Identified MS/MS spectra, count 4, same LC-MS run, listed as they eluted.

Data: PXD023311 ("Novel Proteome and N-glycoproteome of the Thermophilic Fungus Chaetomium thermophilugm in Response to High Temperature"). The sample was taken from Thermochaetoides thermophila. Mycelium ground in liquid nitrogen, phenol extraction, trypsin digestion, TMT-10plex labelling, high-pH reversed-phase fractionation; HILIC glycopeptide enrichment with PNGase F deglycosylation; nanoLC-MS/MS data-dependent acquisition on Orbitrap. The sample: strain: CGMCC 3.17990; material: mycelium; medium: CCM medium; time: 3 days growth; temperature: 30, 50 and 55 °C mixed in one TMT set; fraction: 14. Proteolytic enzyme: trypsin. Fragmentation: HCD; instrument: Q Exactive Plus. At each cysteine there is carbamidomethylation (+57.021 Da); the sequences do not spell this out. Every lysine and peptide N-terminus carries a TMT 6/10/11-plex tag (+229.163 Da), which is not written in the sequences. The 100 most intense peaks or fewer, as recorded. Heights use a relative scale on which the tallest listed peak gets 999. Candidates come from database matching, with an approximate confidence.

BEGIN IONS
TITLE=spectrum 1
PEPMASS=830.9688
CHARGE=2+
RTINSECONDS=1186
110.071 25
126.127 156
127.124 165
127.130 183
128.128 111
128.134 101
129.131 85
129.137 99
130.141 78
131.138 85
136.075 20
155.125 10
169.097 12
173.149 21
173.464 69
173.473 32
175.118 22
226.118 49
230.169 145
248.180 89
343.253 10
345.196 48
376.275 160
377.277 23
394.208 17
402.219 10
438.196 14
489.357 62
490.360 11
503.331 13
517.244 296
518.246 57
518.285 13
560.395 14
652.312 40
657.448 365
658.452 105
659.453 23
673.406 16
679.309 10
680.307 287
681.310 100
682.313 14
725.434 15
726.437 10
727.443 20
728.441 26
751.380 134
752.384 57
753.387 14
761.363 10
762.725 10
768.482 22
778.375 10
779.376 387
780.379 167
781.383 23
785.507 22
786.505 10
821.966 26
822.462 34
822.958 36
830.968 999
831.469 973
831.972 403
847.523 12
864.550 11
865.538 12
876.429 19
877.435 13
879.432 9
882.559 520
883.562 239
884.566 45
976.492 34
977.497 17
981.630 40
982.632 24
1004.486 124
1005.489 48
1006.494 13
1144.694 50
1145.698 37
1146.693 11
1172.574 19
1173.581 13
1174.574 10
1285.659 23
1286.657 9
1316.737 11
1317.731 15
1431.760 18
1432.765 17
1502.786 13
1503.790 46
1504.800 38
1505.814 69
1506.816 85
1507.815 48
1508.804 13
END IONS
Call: DGDYVPQPALK [near certain, 99%]
Share of listed intensity explained: 90%
Cleavages seen: 10 of 10
Annotation: 126.127 is reporter ion, 127.124 is reporter ion, 127.130 is reporter ion, 128.128 is reporter ion, 128.134 is reporter ion, 129.131 is reporter ion, 129.137 is reporter ion, 130.141 is reporter ion, 131.138 is reporter ion, 136.075 is immonium Y, 169.097 is int PA, 226.118 is int PQ, 230.169 is whole tag, 345.196 is b1, 376.275 is y1, 377.277 is y1 iso1, 394.208 is int PQPA, 402.219 is b2, 489.357 is y2, 490.360 is y2 iso1, 517.244 is b3, 518.246 is b3 iso1, 560.395 is y3, 652.312 is a4, 657.448 is y4, 658.452 is y4 iso1, 659.453 is y4 iso2, 680.307 is b4, 681.310 is b4 iso1, 682.313 is b4 iso2, 751.380 is a5, 752.384 is a5 iso1, 753.387 is a5 iso2, 761.363 is b5-H2O, 768.482 is y5-NH3, 779.376 is b5, 780.379 is b5 iso1, 781.383 is b5 iso2, 785.507 is y5, 786.505 is y5 iso1, 821.966 is precursor-H2O++, 822.462 is precursor-NH3++, 822.958 is precursor-NH3++ iso1, 830.968 is precursor++, 831.469 is precursor++ iso1, 831.972 is precursor++ iso2, 865.538 is y6-NH3, 876.429 is b6, 877.435 is b6 iso1, 882.559 is y6, 883.562 is y6 iso1, 884.566 is y6 iso2, 976.492 is a7, 977.497 is a7 iso1, 981.630 is y7, 982.632 is y7 iso1, 1004.486 is b7, 1005.489 is b7 iso1, 1006.494 is b7 iso2, 1144.694 is y8, 1145.698 is y8 iso1, 1146.693 is y8 iso2, 1172.574 is b9, 1173.581 is b9 iso1, 1174.574 is b9 iso2, 1285.659 is b10, 1286.657 is b10 iso1, 1316.737 is y10, 1317.731 is y10 iso1

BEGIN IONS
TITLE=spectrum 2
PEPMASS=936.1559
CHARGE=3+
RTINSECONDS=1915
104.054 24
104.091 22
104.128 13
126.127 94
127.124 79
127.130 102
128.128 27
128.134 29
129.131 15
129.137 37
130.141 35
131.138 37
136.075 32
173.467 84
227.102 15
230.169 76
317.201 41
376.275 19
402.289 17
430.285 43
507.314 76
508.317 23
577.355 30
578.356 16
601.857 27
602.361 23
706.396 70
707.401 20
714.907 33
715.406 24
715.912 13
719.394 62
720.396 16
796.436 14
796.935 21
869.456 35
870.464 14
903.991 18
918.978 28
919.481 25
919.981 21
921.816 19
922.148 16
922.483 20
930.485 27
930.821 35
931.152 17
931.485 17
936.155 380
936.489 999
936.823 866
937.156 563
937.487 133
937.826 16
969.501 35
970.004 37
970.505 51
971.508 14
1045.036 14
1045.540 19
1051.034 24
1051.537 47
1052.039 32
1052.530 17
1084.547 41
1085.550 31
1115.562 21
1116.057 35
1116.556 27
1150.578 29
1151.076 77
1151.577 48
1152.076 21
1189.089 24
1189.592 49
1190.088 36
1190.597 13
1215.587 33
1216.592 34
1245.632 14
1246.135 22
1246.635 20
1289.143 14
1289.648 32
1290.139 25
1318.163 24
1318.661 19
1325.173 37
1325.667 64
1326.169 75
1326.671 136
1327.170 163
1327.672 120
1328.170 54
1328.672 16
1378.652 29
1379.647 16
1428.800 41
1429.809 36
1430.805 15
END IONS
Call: SLFEYTGGMYPELITRPDMK [near certain, 99%]
Share of listed intensity explained: 82%
Cleavages seen: 13 of 19
Annotation: 104.054 is immonium M, 126.127 is reporter ion, 127.124 is reporter ion, 127.130 is reporter ion, 128.128 is reporter ion, 128.134 is reporter ion, 129.131 is reporter ion, 129.137 is reporter ion, 130.141 is reporter ion, 131.138 is reporter ion, 136.075 is immonium Y, 227.102 is int PE, 230.169 is whole tag, 317.201 is b1, 376.275 is y1, 402.289 is a2, 430.285 is b2, 507.314 is y2, 508.317 is y2 iso1, 577.355 is b3, 578.356 is b3 iso1, 601.857 is y8++, 602.361 is y8++ iso1, 706.396 is b4, 707.401 is b4 iso1, 714.907 is y10++, 715.406 is y10++ iso1, 715.912 is y10++ iso2, 719.394 is y4, 720.396 is y4 iso1, 796.436 is y11++, 796.935 is y11++ iso1, 869.456 is b5, 870.464 is b5 iso1, 918.978 is y14++, 919.481 is y14++ iso1, 919.981 is y14++ iso2, 930.485 is precursor-NH3+++, 930.821 is precursor-NH3+++ iso1, 931.152 is precursor-NH3+++ iso2, 931.485 is precursor-NH3+++ iso3, 936.155 is precursor+++, 936.489 is precursor+++ iso1, 936.823 is precursor+++ iso2, 937.156 is precursor+++ iso3, 969.501 is y15++, 970.004 is y15++ iso1, 970.505 is b6, 971.508 is b6 iso1, 1051.034 is y16++, 1051.537 is y16++ iso1, 1052.039 is y16++ iso2, 1084.547 is b8, 1085.550 is b8 iso1, 1115.562 is y17++, 1116.057 is y17++ iso1, 1116.556 is y17++ iso2, 1150.578 is b18++, 1151.076 is b18++ iso1, 1151.577 is b18++ iso2, 1152.076 is b18++ iso3, 1189.089 is y18++, 1189.592 is y18++ iso1, 1190.088 is y18++ iso2, 1190.597 is y18++ iso3, 1215.587 is b9, 1216.592 is b9 iso1, 1245.632 is y19++, 1246.135 is y19++ iso1, 1246.635 is y19++ iso2, 1378.652 is b10, 1379.647 is b10 iso1, 1428.800 is y10, 1429.809 is y10 iso1, 1430.805 is y10 iso2

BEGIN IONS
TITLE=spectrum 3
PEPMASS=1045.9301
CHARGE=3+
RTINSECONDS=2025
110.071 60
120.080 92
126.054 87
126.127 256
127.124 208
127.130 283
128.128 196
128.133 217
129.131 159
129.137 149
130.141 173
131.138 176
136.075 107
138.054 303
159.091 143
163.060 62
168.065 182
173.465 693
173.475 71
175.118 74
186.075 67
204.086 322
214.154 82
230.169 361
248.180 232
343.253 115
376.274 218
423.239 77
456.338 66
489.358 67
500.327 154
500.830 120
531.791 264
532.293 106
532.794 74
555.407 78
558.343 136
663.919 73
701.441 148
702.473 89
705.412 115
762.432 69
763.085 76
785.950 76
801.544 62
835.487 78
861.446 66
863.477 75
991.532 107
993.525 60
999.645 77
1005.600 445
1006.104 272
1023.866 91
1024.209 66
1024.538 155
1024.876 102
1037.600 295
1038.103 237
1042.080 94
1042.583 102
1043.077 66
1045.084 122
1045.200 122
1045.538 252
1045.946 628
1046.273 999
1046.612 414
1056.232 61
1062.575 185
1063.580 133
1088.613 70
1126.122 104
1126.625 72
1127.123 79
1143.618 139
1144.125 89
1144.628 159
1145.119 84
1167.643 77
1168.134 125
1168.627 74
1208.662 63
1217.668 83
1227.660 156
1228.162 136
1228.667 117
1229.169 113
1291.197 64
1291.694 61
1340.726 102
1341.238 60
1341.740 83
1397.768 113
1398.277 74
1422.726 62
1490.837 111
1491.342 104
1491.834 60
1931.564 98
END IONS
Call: IIVFVCSPIQESEKELTQLSK [very likely, 90%]
Share of listed intensity explained: 24%
Cleavages seen: 6 of 20
Annotation: 120.080 is immonium F, 126.127 is reporter ion, 127.124 is reporter ion, 127.130 is reporter ion, 128.128 is reporter ion, 128.133 is reporter ion, 129.131 is reporter ion, 129.137 is reporter ion, 130.141 is reporter ion, 131.138 is reporter ion, 230.169 is whole tag, 343.253 is b1, 376.274 is y1, 456.338 is b2, 555.407 is b3, 702.473 is b4, 801.544 is b5, 1168.134 is y16++, 1168.627 is y16++ iso1, 1208.662 is y17-H2O++, 1217.668 is y17++, 1291.197 is y18++, 1291.694 is y18++ iso1, 1340.726 is y19++, 1341.238 is y19++ iso1, 1341.740 is y19++ iso2

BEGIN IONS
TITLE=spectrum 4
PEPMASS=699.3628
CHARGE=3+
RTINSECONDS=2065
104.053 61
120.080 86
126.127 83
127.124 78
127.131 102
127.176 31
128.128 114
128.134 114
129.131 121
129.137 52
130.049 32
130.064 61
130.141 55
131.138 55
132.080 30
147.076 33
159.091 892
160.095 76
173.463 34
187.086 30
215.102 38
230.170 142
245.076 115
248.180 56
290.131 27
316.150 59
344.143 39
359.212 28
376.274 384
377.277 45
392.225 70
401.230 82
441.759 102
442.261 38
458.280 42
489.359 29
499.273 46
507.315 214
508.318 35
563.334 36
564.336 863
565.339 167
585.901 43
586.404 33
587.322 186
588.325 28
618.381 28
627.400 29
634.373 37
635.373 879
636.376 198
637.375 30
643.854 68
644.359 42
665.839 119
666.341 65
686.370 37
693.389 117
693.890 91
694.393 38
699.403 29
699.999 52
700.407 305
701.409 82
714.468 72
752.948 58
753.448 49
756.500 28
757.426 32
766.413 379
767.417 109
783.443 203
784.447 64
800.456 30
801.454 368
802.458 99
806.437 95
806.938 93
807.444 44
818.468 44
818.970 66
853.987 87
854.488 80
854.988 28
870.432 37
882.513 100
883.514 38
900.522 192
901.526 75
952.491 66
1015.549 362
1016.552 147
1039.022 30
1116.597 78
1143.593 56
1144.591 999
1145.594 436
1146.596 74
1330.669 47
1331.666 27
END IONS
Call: EVELTVDEWMAGMK [near certain, 99%]
Share of listed intensity explained: 76%
Cleavages seen: 12 of 13
Annotation: 104.053 is immonium M, 126.127 is reporter ion, 127.124 is reporter ion, 127.131 is reporter ion, 128.128 is reporter ion, 128.134 is reporter ion, 129.131 is reporter ion, 129.137 is reporter ion, 130.141 is reporter ion, 131.138 is reporter ion, 159.091 is immonium W, 160.095 is immonium W iso1, 215.102 is int VD, 230.170 is whole tag, 245.076 is int DE, 316.150 is int TVD, 344.143 is int VDE, 359.212 is b1, 376.274 is y1, 377.277 is y1 iso1, 458.280 is b2, 507.315 is y2, 508.318 is y2 iso1, 564.336 is y3, 565.339 is y3 iso1, 587.322 is b3, 588.325 is b3 iso1, 635.373 is y4, 636.376 is y4 iso1, 637.375 is y4 iso2, 766.413 is y5, 767.417 is y5 iso1, 783.443 is b5-H2O, 784.447 is b5-H2O iso1, 801.454 is b5, 802.458 is b5 iso1, 882.513 is b6-H2O, 883.514 is b6-H2O iso1, 900.522 is b6, 901.526 is b6 iso1, 952.491 is y6, 1015.549 is b7, 1016.552 is b7 iso1, 1116.597 is a8, 1144.591 is b8, 1145.594 is b8 iso1, 1146.596 is b8 iso2, 1330.669 is b9, 1331.666 is b9 iso1